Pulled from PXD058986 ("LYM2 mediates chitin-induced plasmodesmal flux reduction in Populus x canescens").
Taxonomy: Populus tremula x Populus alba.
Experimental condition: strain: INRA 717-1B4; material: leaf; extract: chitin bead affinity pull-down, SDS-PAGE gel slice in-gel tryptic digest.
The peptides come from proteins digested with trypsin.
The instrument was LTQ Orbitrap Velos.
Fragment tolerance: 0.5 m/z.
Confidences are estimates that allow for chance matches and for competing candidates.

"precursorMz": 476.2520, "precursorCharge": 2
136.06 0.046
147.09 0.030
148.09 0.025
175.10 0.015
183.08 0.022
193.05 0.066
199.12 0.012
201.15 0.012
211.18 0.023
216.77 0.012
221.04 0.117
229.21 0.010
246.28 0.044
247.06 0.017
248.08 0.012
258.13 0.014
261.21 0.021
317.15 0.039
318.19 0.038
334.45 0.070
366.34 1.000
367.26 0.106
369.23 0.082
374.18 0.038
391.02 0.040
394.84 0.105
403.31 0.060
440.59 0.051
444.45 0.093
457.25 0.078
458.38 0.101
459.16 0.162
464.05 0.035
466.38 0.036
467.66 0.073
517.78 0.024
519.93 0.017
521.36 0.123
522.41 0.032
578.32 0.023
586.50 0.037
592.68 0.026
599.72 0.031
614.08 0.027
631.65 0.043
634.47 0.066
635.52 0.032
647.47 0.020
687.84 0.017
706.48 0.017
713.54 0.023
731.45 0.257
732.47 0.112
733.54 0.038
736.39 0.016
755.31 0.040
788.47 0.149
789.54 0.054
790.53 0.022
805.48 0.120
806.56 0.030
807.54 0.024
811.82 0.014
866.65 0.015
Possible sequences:
* YGPLM(ox)QVK (confidence 0.99)
Mass error: -0.1 ppm; Explained intensity: 58%; Backbone bonds with an ion: 7 of 7; Measured neutral mass: 950.489 Da
Peaks accounted for: 147.09 is y1, 221.04 is b2, 246.28 is y2, 261.21 is y4++, 366.34 is y6++, 374.18 is y3, 394.84 is y7++, 403.31 is a4, 521.36 is y4, 522.41 is y4 M+1, 578.32 is b5, 634.47 is y5, 635.52 is y5 M+1, 731.45 is y6, 732.47 is y6 M+1, 788.47 is y7, 789.54 is y7 M+1, 805.48 is b7, 806.56 is b7 M+1